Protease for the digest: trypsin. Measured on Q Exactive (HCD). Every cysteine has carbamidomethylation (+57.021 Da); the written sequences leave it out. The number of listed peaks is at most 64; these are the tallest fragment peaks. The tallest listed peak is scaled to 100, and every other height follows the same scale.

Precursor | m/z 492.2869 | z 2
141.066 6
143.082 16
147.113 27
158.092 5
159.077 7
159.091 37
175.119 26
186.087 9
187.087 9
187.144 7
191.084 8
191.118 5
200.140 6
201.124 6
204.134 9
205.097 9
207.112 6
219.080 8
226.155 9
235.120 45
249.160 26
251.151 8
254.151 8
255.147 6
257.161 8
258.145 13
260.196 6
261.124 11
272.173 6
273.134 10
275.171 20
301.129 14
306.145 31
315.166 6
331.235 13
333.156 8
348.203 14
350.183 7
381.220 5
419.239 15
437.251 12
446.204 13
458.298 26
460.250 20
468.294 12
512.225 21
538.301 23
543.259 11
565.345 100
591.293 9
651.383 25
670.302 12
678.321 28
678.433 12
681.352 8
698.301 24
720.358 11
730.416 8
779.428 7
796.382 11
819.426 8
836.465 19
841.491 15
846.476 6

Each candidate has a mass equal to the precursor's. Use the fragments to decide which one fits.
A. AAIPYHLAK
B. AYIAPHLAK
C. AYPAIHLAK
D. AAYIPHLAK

(D)
A count of matched b and y ions gives 6 for A, 5 for B, 4 for C and 9 for D.

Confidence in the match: very high
Fragment assignments: b2 at 143.082, y1 at 147.113, y2-H2O at 200.140, y2-NH3 at 201.124, b3 at 306.145, y3 at 331.235, int(IPH) at 348.203, b8++ at 419.239, y4 at 468.294, y5 at 565.345, y6 at 678.433, y7 at 841.491